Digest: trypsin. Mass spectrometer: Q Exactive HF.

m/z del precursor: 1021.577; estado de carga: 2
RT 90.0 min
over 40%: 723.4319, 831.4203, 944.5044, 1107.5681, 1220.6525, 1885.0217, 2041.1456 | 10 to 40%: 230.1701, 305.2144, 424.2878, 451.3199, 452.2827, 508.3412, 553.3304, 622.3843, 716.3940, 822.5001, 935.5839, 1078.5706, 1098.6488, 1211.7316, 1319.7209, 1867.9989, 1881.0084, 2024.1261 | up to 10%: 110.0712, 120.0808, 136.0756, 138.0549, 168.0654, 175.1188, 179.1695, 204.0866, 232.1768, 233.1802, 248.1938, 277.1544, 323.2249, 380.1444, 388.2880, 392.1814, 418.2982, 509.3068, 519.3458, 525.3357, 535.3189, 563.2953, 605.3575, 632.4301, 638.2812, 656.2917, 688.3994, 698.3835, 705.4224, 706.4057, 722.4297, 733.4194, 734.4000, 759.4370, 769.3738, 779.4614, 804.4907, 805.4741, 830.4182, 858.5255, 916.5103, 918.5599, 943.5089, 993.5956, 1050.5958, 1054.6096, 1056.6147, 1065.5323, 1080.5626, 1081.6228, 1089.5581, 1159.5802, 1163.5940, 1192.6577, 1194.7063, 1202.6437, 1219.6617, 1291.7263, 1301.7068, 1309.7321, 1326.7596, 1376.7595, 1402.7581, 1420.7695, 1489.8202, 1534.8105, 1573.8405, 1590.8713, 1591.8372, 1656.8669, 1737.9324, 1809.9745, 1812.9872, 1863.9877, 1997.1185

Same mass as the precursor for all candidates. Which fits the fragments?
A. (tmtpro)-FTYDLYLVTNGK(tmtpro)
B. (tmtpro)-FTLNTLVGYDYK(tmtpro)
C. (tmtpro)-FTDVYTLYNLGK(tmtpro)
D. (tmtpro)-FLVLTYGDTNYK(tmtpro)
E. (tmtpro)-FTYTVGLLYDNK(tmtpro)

Answer: A
Tally of matched b and y ions: 22 for A, 7 for B, 8 for C, 6 for D and 10 for E.

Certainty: 0.99
Fragment annotation: immonium F (120.08), immonium Y (136.08), int. LY (277.15), tag ion (305.21), int. TYD (380.14), int. YDL (392.18), a1 (424.29), y1 (451.32), b1 (452.28), y2 (508.34), a2 (525.34), b2-H2O (535.32), b2 (553.33), y3-NH3 (605.36), y3 (622.38), a3 (688.40), b3-H2O (698.38), y4-H2O (705.42), y4-NH3 (706.41), b3 (716.39), y4 (723.43), y5-H2O (804.49), y5-NH3 (805.47), y5 (822.50), b4 (831.42), a5 (916.51), y6-NH3 (918.56), y6 (935.58), b5 (944.50), y7-NH3 (1081.62), b6-H2O (1089.56), y7 (1098.65), b6 (1107.57), a7 (1192.66), y8-NH3 (1194.71), b7-H2O (1202.64), y8 (1211.73), b7 (1220.65), a8 (1291.73), b8-H2O (1301.71), y9-NH3 (1309.73), b8 (1319.72), y9 (1326.76), b9-H2O (1402.76), b9 (1420.77), y10 (1489.82), b10 (1534.81), y11 (1590.87), b11 (1591.84)